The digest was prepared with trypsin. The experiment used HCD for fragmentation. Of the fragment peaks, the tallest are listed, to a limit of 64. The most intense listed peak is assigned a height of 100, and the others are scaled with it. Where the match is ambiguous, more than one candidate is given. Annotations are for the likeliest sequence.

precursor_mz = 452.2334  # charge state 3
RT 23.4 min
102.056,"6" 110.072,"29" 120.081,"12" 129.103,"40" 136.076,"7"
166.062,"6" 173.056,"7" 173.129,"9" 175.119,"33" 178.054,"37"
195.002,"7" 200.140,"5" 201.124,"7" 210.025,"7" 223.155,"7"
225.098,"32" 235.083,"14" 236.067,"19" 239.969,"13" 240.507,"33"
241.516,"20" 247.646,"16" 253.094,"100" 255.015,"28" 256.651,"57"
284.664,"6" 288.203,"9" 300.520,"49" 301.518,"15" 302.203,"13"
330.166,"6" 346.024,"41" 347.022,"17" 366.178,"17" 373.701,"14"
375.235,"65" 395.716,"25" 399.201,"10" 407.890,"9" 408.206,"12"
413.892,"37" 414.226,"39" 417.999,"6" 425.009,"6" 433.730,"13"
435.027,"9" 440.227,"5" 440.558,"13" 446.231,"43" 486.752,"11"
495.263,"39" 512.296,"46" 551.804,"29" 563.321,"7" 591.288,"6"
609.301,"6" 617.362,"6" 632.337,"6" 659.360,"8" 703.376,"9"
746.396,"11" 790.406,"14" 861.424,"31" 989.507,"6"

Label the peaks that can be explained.
- y(1) +R, 175.119
- y(2) +L, 288.203
- y(3) +S, 375.235
- y(4) +H, 512.296
- y(4)++, 256.651
- y(5) +F, 659.360
- y(6) +S, 746.396
- y(6)++, 373.701
- y(7) +D, 861.424
- y(8)++ +K, 495.263
- y(9)++ +I, 551.804
- y(10)+++ +H, 413.892
- b(2) +DH, 253.094
- b(3) +I, 366.178
- b(5) +KD, 609.301
- y(4)-H2O++, 247.646
- y(8)-NH3++, 486.752
- b(2)-H2O, 235.083
- b(5)-H2O, 591.288
- a(2), 225.098
- precursor-H2O+++, 446.231
- int. SL-CO, 173.129
- int. SL, 201.124
- H immonium, 110.072
- F immonium, 120.081
- y(10)+++ M+1, 414.226

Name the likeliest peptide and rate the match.
DHIKDSFHSLR
Confidence: 99%
Close rivals: none